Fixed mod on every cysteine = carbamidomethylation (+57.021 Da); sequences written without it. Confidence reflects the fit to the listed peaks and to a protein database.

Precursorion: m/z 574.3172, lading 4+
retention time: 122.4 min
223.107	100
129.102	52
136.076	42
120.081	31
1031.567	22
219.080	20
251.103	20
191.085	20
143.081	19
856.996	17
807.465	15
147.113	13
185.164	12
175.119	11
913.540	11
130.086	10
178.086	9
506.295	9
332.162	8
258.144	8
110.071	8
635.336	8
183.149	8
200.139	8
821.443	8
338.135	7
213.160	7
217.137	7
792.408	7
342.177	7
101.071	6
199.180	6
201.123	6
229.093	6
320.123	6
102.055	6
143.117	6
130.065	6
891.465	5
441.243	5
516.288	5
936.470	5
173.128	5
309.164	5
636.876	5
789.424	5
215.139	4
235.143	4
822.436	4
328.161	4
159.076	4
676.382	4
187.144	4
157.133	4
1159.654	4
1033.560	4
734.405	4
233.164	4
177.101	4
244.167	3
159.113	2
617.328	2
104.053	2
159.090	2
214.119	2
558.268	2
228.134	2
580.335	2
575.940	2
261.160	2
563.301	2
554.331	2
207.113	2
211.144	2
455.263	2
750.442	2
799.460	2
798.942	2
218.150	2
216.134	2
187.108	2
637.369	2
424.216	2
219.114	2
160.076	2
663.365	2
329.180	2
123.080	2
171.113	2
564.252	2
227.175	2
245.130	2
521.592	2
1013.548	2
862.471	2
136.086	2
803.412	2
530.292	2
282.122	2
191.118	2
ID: SYSMIVNNLLKPISVEGSSKK, 0.99
Modifications: none | Theoretical neutral mass: 2293.2352 Da | Bond coverage: 14 of 20 | Measured neutral mass: 2293.240 Da
Assignments: 102.055 [immonium E] | 104.053 [immonium M] | 129.102 [y1-H2O] | 130.086 [y1-NH3] | 136.076 [immonium Y] | 147.113 [y1] | 159.113 [int SV-CO] | 173.128 [int IS-CO] | 183.149 [int PI-CO] | 185.164 [int IV-CO] | 187.108 [int SV] | 191.085 [int SM-CO] | 199.180 [int LL-CO] | 200.139 [int NL-CO] | 201.123 [int IS] | 211.144 [int PI] | 213.160 [int IV] | 214.119 [int VN] | 216.134 [y4-H2O²⁺] | 217.137 [int MI-CO] | 219.080 [int SM] | 223.107 [a2] | 227.175 [int LL] | 228.134 [int NL] | 229.093 [int NN] | 245.130 [int MI] | 251.103 [b2] | 309.164 [y6-H2O²⁺] | 320.123 [b3-H2O] | 328.161 [int VNN] | 332.162 [int SMI] | 338.135 [b3] | 342.177 [int NNL] | 441.243 [int IVNN] | 455.263 [int NNLL] | 506.295 [y5] | 516.288 [y10²⁺] | 564.252 [b5-H2O] | 580.335 [y11²⁺] | 617.328 [y6-H2O] | 635.336 [y6] | 636.876 [y12²⁺] | 734.405 [y7] | 750.442 [y14²⁺] | 798.942 [y15-NH3²⁺] | 803.412 [y8-H2O] | 807.465 [y15²⁺] | 821.443 [y8] | 856.996 [y16²⁺] | 913.540 [y17²⁺] | 1013.548 [y10-H2O] | 1031.567 [y10] | 1159.654 [y11]

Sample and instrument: The sample was taken from Homo sapiens. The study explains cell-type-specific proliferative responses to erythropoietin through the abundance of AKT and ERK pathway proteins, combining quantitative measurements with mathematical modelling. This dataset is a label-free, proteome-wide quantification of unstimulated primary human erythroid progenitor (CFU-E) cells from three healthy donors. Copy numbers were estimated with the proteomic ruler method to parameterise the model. Conditions of this sample: strain: primary erythroid progenitor (CFU-E) cells; material: whole cell lysate; clinical group: healthy donor; treatment: unstimulated, growth factor deprived; method: label-free LC-MS/MS, Q Exactive. The proteins were cleaved with trypsin. Fragmentation was done with HCD.